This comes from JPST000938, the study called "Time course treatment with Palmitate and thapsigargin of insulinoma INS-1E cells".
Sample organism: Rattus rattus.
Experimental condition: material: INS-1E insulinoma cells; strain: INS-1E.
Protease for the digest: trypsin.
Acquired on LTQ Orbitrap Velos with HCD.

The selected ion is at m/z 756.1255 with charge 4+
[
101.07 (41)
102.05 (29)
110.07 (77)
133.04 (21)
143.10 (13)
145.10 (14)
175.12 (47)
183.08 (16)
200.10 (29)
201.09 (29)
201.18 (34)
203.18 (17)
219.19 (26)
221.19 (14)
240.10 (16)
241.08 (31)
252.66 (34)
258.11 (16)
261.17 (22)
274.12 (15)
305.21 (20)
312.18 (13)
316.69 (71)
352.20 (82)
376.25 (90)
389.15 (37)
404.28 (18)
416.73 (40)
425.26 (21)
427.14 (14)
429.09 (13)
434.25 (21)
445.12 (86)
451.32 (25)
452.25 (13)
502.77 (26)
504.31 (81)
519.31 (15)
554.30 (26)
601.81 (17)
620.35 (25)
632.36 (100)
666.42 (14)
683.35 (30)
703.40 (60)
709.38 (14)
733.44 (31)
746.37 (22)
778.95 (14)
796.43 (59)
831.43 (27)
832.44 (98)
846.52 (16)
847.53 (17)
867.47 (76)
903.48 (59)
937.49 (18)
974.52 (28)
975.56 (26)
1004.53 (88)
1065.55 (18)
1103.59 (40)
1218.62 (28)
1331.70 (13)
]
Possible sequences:
#1 [+304.2054]-AQQAEAAQEEGLC[+57.0215]LDVHALEELHR - high, 99%
PTMs: an iTRAQ 8-plex tag on the N-terminus and carbamidomethylation on C13
Elemental formula: C120[13C]7H205N38[15N]O44S
Error: -6.6 ppm
Intensity explained: 63%
Measured neutral mass: 3020.473 Da
Stretches of unproven order: Q8-E10, G11-L12
Fragment ions:
101.07	immonium Q
102.05	immonium E
110.07	immonium H
133.04	immonium C(cam)
175.12	y1
183.08	internal AE-H2O
200.10	internal QA
201.09	internal AE
240.10	internal QE-H2O
258.11	internal QE
274.12	internal LC[+57.0215]
305.21	tag ion
312.18	y2
376.25	b1
389.15	internal C[+57.0215]LD
425.26	y3
502.77	y8²⁺
504.31	b2
554.30	y4
632.36	b3
683.35	y5
703.40	b4
746.37	y12²⁺
796.43	y6
831.43	y14²⁺
832.44	b5
867.47	y7
903.48	b6
974.52	b7
1004.53	y8
1103.59	y9
1218.62	y10
1331.70	y11
Likely also present: [+304.2054]-VDTILEFSQNM[+15.9949]NTK[+304.2054]/3 at m/z 755.40, with y1 451.32, b2 519.31, b3 620.35, y3 666.42, b4 733.44, b5 846.52, b6 975.56